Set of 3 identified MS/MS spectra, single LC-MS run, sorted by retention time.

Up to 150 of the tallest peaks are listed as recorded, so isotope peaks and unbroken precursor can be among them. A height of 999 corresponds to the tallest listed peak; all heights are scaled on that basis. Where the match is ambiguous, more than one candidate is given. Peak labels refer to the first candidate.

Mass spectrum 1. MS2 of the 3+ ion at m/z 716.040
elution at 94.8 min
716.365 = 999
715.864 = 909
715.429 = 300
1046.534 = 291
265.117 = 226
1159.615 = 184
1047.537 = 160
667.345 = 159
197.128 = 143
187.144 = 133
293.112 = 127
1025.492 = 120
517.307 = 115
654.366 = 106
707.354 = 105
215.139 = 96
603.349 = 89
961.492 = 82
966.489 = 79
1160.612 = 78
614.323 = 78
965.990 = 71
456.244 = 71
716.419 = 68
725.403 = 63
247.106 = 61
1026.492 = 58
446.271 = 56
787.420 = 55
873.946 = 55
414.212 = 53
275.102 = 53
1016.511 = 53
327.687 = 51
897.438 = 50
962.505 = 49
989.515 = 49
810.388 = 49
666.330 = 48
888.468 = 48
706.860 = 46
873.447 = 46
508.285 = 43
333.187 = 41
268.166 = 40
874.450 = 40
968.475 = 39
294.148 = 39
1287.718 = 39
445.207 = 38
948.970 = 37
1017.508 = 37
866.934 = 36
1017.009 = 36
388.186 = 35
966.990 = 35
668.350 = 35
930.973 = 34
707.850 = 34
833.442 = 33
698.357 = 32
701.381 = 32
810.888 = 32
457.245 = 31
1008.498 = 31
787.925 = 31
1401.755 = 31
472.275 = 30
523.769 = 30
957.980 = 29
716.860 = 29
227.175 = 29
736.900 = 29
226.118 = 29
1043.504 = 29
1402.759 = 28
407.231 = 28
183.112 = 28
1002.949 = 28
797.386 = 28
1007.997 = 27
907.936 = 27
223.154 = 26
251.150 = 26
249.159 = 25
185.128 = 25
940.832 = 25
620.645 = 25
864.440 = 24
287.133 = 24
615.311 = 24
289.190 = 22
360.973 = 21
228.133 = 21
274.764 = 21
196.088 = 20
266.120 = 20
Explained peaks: y(10)+ = 1046.534 | int TY = 265.117 | y(11)+ = 1159.615 | y(10)+ iso1 = 1047.537 | b(2)-H2O+ = 197.128 | a(2)+ = 187.144 | y(5)+ = 517.307 | y(6)+ = 654.366 | b(2)+ = 215.139 | y(19)++ iso1 = 966.489 | y(11)+ iso1 = 1160.612 | y(19)++ = 965.990 | y(7)+ = 725.403 | int TY-H2O = 247.106 | y(4)+ = 446.271 | y(15)++ = 787.420 | y(17)++ iso1 = 873.946 | y(20)++ = 1016.511 | y(6)++ = 327.687 | y(9)+ = 989.515 | y(8)+ = 888.468 | y(17)++ = 873.447 | y(3)+ = 333.187 | b(3)-H2O+ = 268.166 | y(17)++ iso2 = 874.450 | b(10)-H2O+ = 968.475 | y(12)+ = 1287.718 | y(20)++ iso2 = 1017.508 | y(20)++ iso1 = 1017.009 | y(19)++ iso2 = 966.990 | y(13)++ = 701.381 | y(20)-NH3++ iso1 = 1008.498 | y(15)++ iso1 = 787.925 | y(13)+ = 1401.755 | y(10)++ = 523.769 | y(14)++ = 736.900 | y(13)+ iso1 = 1402.759 | y(20)-NH3++ = 1007.997 | int AI = 185.128 | y(18)+++ = 620.645 | y(17)-H2O++ = 864.440 | int TAN = 287.133 | int TY iso1 = 266.120
Plausible peptides:
- ITANGDTANKIGTYAHAISAR picked at isotope +1 - almost certain, 99%

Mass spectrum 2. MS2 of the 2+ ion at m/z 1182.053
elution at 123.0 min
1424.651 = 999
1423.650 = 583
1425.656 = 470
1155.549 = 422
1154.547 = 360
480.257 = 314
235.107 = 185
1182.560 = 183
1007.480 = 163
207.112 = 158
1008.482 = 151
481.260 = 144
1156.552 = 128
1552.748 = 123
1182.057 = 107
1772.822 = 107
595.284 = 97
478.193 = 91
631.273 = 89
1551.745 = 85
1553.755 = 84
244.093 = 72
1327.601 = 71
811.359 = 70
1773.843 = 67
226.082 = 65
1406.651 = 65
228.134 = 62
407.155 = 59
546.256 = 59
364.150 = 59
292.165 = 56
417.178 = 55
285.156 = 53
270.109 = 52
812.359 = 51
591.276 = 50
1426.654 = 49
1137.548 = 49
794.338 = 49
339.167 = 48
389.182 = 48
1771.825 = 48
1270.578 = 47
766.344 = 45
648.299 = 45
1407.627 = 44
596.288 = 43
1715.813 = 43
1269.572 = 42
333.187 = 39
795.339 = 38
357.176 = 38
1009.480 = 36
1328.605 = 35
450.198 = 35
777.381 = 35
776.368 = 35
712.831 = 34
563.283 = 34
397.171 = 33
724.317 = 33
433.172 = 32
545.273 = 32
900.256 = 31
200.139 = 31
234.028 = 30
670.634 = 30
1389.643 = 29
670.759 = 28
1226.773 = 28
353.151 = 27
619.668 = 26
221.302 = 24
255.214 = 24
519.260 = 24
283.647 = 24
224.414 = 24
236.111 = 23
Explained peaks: y(13)+ iso1 = 1424.651 | y(13)+ = 1423.650 | y(13)+ iso2 = 1425.656 | y(10)+ iso1 = 1155.549 | y(10)+ = 1154.547 | y(4)+ = 480.257 | b(2)+ = 235.107 | y(9)+ = 1007.480 | a(2)+ = 207.112 | y(9)+ iso1 = 1008.482 | y(4)+ iso1 = 481.260 | y(10)+ iso2 = 1156.552 | b(14)+ iso1 = 1552.748 | y(16)+ iso1 = 1772.822 | y(5)+ = 595.284 | b(4)+ = 478.193 | b(6)-NH3+ = 631.273 | b(14)+ = 1551.745 | b(14)+ iso2 = 1553.755 | int EN = 244.093 | b(7)+ = 811.359 | int EN-H2O = 226.082 | int NL = 228.134 | int YEN = 407.155 | b(3)+ = 364.150 | int YK = 292.165 | int PGDF = 417.178 | int NLG = 285.156 | int PGD = 270.109 | b(7)+ iso1 = 812.359 | b(5)+ = 591.276 | y(13)+ iso3 = 1426.654 | b(7)-NH3+ = 794.338 | int ENL-H2O = 339.167 | y(16)+ = 1771.825 | y(11)+ iso1 = 1270.578 | b(6)+ = 648.299 | y(5)+ iso1 = 596.288 | y(11)+ = 1269.572 | y(3)+ = 333.187 | b(7)-NH3+ iso1 = 795.339 | int ENL = 357.176 | y(9)+ iso2 = 1009.480 | a(4)+ = 450.198 | a(5)+ = 563.283 | int NL-CO = 200.139 | b(2)+ iso1 = 236.111
Plausible peptides:
- AYENLGYKPGDFPVSEDFSAR picked at isotope +1 - almost certain, 99%

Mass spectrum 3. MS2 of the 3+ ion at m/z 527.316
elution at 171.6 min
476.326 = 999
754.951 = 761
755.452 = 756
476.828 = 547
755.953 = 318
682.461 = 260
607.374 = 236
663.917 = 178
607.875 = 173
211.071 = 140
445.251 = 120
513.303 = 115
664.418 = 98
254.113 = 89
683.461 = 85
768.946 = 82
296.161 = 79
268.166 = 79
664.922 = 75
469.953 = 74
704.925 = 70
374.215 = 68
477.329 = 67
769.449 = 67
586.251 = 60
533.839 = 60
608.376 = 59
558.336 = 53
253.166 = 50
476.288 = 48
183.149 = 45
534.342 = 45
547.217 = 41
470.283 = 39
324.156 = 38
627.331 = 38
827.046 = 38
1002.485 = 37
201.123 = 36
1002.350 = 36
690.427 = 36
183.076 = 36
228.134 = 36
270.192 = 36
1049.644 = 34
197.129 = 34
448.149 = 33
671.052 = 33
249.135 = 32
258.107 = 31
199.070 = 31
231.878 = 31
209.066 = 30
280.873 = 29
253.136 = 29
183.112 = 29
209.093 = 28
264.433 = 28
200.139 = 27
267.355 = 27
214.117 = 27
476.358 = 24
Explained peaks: y(8)++ = 476.326 | y(13)++ = 754.951 | y(13)++ iso1 = 755.452 | y(8)++ iso1 = 476.828 | y(13)++ iso2 = 755.953 | y(6)+ = 682.461 | y(10)++ = 607.374 | y(11)++ = 663.917 | y(10)++ iso1 = 607.875 | y(11)++ iso1 = 664.418 | b(3)+ = 254.113 | y(6)+ iso1 = 683.461 | int E(-18.01)AI = 296.161 | y(11)++ iso2 = 664.922 | y(8)++ iso2 = 477.329 | y(9)++ = 533.839 | y(10)++ iso2 = 608.376 | y(9)++ iso1 = 534.342 | y(12)-H2O++ = 690.427 | b(2)+ = 183.076 | y(2)-H2O+ = 270.192 | y(9)-NH3+ = 1049.644
Plausible peptides:
- AE(-18.01)AIFDLRPLAIIR - highly likely, 85%

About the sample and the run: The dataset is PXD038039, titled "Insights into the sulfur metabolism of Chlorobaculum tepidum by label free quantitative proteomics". Biological source: Chlorobaculum tepidum TLS. Digested with trypsin. Dissociation method: HCD.